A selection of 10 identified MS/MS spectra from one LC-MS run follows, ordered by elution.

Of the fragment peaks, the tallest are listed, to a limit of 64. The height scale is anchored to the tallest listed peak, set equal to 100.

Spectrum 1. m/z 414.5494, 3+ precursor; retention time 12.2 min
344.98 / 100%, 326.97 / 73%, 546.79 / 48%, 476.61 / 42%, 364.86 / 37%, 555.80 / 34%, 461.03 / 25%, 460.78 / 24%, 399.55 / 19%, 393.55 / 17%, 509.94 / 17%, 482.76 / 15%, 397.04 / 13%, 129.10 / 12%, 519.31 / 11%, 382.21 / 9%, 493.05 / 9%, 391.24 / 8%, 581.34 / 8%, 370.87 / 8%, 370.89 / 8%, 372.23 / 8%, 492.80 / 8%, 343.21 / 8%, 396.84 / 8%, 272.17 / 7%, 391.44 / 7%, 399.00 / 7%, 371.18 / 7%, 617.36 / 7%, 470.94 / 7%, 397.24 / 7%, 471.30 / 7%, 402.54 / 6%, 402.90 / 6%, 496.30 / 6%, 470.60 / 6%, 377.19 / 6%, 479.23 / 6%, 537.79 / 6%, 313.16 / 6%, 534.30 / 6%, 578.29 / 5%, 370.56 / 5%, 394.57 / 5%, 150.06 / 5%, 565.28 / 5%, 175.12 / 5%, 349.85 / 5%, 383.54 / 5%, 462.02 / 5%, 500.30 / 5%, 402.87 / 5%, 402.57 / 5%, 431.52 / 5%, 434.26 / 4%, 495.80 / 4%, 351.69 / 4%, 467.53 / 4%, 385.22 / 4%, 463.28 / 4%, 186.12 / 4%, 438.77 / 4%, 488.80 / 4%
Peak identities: [(546.79, "b10++"), (482.76, "b9++"), (382.21, "b6++"), (479.23, "y5"), (537.79, "b10-H2O++"), (578.29, "b4"), (150.06, "y1")]
Call: HRFHGKGSGKM (prob. 90%)
Modifications: none; Explained intensity: 12%

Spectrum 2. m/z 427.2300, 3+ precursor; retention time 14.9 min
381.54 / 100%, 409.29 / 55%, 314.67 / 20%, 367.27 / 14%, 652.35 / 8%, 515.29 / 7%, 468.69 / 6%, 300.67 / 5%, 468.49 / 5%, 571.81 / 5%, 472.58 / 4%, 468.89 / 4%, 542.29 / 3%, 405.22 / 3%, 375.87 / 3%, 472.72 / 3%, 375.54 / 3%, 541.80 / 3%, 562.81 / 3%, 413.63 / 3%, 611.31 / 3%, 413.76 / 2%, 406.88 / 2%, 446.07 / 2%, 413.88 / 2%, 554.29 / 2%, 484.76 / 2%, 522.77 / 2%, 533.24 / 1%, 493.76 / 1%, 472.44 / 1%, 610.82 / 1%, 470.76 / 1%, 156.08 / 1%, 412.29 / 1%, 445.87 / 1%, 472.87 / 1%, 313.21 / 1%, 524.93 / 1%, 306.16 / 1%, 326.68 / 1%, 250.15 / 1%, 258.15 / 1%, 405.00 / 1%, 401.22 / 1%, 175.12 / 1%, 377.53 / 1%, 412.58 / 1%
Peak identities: [(314.67, "b4++"), (652.35, "y6"), (562.81, "b9++"), (611.31, "b4-NH3"), (554.29, "b9-NH3++"), (484.76, "b8++"), (156.08, "y1"), (313.21, "b2"), (306.16, "b4-NH3++"), (326.68, "y6++"), (250.15, "b3++")]
Call: RRWEPGSVRH (prob. 90%)
Modifications: none; Explained intensity: 14%

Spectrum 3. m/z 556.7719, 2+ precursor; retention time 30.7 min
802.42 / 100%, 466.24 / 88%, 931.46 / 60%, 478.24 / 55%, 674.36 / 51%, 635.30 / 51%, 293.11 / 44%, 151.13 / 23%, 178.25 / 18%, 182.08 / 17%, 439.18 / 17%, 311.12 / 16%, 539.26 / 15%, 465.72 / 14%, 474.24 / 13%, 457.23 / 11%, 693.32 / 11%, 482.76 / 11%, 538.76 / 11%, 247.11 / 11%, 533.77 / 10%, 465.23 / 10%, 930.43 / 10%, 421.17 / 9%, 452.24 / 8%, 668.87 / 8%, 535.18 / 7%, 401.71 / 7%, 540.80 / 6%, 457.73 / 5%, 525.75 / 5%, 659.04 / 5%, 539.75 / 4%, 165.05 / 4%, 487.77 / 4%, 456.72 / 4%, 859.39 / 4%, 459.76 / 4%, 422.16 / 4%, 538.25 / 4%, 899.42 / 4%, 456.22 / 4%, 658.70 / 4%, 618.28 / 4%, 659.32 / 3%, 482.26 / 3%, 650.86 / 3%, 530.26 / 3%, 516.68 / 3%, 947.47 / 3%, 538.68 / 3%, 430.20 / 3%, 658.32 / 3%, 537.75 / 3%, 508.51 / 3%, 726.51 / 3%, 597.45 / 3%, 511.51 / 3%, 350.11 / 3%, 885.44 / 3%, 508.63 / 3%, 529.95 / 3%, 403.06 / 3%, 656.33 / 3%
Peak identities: [(802.42, "b7"), (466.24, "b8++"), (931.46, "b8"), (478.24, "b4"), (674.36, "b6"), (635.30, "y5"), (293.11, "y2-H2O"), (182.08, "y1"), (439.18, "y3"), (311.12, "y2"), (457.23, "b8-H2O++"), (421.17, "y3-H2O"), (401.71, "b7++"), (422.16, "y3-NH3"), (538.25, "y4"), (899.42, "y7"), (618.28, "y5-NH3")]
Call: GRTYPVQEY (prob. 99%)
Modifications: none; Explained intensity: 65%

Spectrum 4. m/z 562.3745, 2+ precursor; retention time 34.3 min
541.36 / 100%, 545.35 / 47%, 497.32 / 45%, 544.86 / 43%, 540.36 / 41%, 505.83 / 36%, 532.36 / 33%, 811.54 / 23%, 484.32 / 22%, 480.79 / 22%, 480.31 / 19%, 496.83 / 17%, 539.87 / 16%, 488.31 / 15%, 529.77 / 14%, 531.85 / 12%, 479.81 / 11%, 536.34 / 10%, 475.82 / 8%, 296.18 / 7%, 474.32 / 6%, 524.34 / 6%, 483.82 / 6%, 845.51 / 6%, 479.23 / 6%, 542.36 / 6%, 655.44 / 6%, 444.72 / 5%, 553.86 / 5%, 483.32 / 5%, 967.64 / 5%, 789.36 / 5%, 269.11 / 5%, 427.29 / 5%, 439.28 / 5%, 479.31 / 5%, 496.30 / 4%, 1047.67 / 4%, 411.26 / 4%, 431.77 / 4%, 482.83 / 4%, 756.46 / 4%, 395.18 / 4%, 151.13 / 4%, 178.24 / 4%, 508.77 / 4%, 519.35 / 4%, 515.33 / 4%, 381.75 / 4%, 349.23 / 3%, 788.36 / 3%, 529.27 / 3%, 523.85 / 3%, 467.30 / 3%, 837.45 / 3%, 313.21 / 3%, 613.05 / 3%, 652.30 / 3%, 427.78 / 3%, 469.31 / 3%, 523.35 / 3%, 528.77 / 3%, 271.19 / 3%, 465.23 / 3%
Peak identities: [(811.54, "y7"), (484.32, "y8++"), (496.83, "b8++"), (488.31, "b8-NH3++"), (475.82, "y8-NH3++"), (296.18, "b2-NH3"), (524.34, "y5-H2O"), (542.36, "y5"), (655.44, "y6"), (553.86, "parent-NH3++"), (967.64, "y8"), (427.29, "y4-H2O"), (431.77, "b7-NH3++"), (381.75, "b6-H2O++"), (313.21, "b2"), (469.31, "b3")]
Call: RRRLPTVLL (prob. 98%)
Modifications: none; Explained intensity: 19%

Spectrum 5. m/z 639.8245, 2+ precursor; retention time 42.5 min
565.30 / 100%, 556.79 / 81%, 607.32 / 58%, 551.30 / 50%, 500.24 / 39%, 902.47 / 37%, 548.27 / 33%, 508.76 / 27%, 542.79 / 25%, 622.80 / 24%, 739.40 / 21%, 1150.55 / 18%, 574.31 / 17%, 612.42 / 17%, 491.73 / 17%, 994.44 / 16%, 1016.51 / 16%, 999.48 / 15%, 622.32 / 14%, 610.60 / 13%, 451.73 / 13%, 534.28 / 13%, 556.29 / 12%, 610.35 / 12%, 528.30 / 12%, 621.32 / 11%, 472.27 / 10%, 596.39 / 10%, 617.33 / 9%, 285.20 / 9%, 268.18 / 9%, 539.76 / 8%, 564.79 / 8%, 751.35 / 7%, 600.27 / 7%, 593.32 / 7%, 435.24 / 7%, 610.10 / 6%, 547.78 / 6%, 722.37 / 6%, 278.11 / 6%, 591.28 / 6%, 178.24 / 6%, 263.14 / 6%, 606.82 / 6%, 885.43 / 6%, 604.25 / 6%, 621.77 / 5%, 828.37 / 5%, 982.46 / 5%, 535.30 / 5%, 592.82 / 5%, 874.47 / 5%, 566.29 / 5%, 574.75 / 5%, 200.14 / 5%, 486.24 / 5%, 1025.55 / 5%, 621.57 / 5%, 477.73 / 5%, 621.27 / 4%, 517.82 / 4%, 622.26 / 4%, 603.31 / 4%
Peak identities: [(565.30, "b9++"), (556.79, "b9-NH3++"), (500.24, "b8-NH3++"), (902.47, "b7"), (508.76, "b8++"), (739.40, "b6"), (1150.55, "y9"), (994.44, "y8"), (1016.51, "b8"), (999.48, "b8-NH3"), (451.73, "b7++"), (556.29, "b9-H2O++"), (528.30, "b4"), (285.20, "b2"), (268.18, "b2-NH3"), (751.35, "y6"), (722.37, "b6-NH3"), (278.11, "internal-NY"), (263.14, "y2"), (885.43, "b7-NH3"), (874.47, "a7")]
Call: KRWGPNYNLM (prob. 99%)
Modifications: none; Explained intensity: 49%

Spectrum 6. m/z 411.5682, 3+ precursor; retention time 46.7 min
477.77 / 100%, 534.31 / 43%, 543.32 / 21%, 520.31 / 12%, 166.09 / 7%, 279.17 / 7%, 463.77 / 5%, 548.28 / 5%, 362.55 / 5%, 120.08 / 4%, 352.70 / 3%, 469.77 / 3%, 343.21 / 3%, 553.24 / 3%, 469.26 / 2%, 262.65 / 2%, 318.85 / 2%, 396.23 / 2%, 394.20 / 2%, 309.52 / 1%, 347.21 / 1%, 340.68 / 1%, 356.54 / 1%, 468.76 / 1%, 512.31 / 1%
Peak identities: [(477.77, "b7++"), (534.31, "b8++"), (166.09, "y1"), (279.17, "y2"), (548.28, "b4"), (120.08, "immonium F"), (352.70, "b5++"), (343.21, "y5++"), (469.26, "b7-NH3++"), (468.76, "b7-H2O++")]
Call: RYIDRIHIF (prob. 99%)
Modifications: none; Explained intensity: 74%

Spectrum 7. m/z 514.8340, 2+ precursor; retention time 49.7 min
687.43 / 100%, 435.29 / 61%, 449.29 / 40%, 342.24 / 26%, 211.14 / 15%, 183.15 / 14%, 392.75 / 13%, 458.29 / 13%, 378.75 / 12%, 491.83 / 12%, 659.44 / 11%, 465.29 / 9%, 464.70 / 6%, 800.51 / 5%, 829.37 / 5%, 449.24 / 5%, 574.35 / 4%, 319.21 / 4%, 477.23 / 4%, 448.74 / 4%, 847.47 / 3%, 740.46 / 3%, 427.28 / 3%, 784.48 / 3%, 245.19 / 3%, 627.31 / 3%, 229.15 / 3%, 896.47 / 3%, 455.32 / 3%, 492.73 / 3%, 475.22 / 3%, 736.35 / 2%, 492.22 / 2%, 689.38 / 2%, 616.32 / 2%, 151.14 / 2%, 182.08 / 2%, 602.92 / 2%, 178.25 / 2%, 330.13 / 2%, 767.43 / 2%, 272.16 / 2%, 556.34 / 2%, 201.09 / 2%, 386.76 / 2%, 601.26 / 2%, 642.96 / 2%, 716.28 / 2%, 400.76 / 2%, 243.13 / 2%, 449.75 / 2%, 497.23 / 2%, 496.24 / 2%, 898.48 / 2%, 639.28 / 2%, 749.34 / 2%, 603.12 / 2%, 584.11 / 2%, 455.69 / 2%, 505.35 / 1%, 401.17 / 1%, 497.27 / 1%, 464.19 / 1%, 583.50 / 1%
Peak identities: [(687.43, "b6"), (449.29, "b8++"), (342.24, "y3"), (211.14, "internal-IP"), (183.15, "internal-IP-CO"), (392.75, "b7++"), (659.44, "a6"), (574.35, "b5"), (427.28, "b4"), (784.48, "b7"), (245.19, "y2"), (455.32, "y4"), (556.34, "b5-H2O")]
Call: ARAKFIPLI (prob. 99%)
Modifications: none; Explained intensity: 52%

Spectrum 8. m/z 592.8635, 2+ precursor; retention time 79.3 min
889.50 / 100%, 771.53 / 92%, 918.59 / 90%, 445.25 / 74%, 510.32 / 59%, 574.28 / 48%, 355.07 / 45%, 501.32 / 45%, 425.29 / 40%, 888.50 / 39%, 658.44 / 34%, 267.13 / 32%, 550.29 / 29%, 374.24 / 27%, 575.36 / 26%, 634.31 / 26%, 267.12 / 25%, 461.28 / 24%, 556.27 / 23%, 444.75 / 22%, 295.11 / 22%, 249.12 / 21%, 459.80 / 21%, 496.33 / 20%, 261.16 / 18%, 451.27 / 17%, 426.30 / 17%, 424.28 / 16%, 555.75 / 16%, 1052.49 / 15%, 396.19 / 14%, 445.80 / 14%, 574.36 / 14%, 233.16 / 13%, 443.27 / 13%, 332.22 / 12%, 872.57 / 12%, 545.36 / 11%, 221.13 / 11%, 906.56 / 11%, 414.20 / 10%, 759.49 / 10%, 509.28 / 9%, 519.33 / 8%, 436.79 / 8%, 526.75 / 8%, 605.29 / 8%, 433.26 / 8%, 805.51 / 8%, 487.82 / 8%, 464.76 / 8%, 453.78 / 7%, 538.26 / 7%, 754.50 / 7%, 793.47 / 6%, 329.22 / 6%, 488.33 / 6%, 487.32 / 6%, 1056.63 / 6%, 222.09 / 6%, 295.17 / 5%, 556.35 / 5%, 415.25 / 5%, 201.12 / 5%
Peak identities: [(771.53, "b6"), (918.59, "b7"), (510.32, "b8++"), (501.32, "b8-H2O++"), (658.44, "b5"), (267.13, "y2"), (374.24, "internal-FLL"), (249.12, "y2-H2O"), (459.80, "b7++"), (396.19, "y3-H2O"), (545.36, "b4"), (414.20, "y3"), (509.28, "y4-H2O"), (754.50, "b6-NH3"), (1056.63, "y8"), (415.25, "b3-NH3")]
Call: KRFLLLFTF (prob. 99%)
Modifications: none; Explained intensity: 35%

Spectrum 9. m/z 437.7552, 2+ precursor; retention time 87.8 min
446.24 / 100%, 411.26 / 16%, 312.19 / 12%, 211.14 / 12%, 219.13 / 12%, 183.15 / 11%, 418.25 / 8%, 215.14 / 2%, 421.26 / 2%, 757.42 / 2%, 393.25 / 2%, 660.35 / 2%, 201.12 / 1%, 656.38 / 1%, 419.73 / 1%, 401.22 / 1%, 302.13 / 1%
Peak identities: [(446.24, "b5"), (411.26, "y4-H2O"), (312.19, "internal-PIT"), (211.14, "internal-LP"), (219.13, "y2"), (183.15, "internal-LP-CO"), (418.25, "a5"), (215.14, "internal-IT"), (757.42, "b8"), (201.12, "y2-H2O"), (656.38, "b7")]
Call: GAFGLPITV (prob. 90%)
Modifications: none; Explained intensity: 95%

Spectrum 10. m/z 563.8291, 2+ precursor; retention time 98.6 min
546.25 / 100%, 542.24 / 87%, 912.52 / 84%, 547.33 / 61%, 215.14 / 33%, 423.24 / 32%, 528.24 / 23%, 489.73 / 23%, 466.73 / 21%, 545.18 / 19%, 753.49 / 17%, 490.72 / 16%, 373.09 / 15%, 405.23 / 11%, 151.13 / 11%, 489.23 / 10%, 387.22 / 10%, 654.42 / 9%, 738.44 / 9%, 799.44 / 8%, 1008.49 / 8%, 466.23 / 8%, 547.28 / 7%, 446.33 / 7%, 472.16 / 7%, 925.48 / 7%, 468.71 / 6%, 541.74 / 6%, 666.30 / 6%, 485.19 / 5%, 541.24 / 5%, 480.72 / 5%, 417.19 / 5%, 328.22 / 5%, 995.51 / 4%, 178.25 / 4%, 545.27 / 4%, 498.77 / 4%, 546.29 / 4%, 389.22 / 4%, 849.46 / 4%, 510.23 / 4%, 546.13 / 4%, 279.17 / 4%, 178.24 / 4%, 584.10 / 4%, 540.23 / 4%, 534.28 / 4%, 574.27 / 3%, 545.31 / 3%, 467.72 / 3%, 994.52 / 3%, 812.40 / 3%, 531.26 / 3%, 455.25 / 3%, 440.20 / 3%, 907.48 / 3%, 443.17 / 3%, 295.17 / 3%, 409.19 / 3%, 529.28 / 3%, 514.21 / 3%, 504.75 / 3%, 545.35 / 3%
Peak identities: [(912.52, "b9"), (215.14, "y2"), (738.44, "y7"), (799.44, "b8"), (328.22, "y3"), (389.22, "b4")]
Call: ALGFPEALIPV (prob. 90%)
Modifications: none; Explained intensity: 18%

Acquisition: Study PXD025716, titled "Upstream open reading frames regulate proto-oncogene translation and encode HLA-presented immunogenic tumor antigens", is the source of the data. Species of origin: Homo sapiens. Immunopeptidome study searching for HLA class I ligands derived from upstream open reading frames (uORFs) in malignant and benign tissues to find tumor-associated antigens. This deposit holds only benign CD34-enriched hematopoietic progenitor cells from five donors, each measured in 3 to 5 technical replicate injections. Sample details: material: CD34-enriched hematopoietic progenitor cells from mobilized blood; clinical group: benign (no hematological malignancy); extract: HLA class I peptides (W6/32 immunoaffinity); method: nano-LC-MS/MS, Orbitrap Fusion Lumos, CID, positive. There was no protease digestion in this experiment. Ion dissociation was performed by CID.